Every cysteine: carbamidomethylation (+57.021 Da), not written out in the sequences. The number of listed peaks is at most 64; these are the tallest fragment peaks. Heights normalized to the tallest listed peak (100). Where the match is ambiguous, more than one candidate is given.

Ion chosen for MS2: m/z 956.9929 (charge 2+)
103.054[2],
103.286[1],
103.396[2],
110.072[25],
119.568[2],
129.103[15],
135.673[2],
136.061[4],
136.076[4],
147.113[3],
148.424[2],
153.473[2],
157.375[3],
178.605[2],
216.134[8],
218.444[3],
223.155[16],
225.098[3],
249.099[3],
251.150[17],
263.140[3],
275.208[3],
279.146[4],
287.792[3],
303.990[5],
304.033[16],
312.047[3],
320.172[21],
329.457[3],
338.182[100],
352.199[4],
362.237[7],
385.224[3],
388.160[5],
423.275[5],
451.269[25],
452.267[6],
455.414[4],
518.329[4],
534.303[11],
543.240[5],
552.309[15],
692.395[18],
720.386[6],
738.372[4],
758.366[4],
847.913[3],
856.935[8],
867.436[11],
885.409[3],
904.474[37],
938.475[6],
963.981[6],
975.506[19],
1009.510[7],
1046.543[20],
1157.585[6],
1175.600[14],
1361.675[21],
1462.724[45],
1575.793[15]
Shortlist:
#1 SIHITWEAAPDSSGVSKK, probability 0.99
Elemental formula: C84H133N23O28; Calculated monoisotopic mass: 1911.9690 Da; Mass error: +1.2 ppm; Explained intensity: 82%; Protein's organism: Helicobacter cinaedi; Neutral mass: 1911.971 Da
What each peak is:
  147.113 y1
  275.208 y2
  362.237 y3
  518.329 y5
  692.395 y7
  904.474 y9
  975.506 y10
  1046.543 y11
  1175.600 y12
  1361.675 y13
  1462.724 y14
  1575.793 y15
  856.935 y16^2
  338.182 b3
  451.269 b4
  552.309 b5
  867.436 b7
  938.475 b8
  1009.510 b9
  129.103 y1-H2O
  1157.585 y12-H2O
  320.172 b3-H2O
  534.303 b5-H2O
  720.386 b6-H2O
  423.275 a4
  216.134 internal-SK
  223.155 internal-IH-CO
  251.150 internal-IH
  352.199 internal-HIT
  543.240 internal-PDSSGV
  110.072 Imm-H

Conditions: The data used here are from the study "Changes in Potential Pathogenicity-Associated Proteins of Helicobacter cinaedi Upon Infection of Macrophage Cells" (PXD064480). The sample was taken from Helicobacter cinaedi CCUG 18818 = ATCC BAA-847. Conditions of this sample: strain: ATCC BAA-847. Digestion protease: trypsin. Spectra were acquired on Q Exactive HF.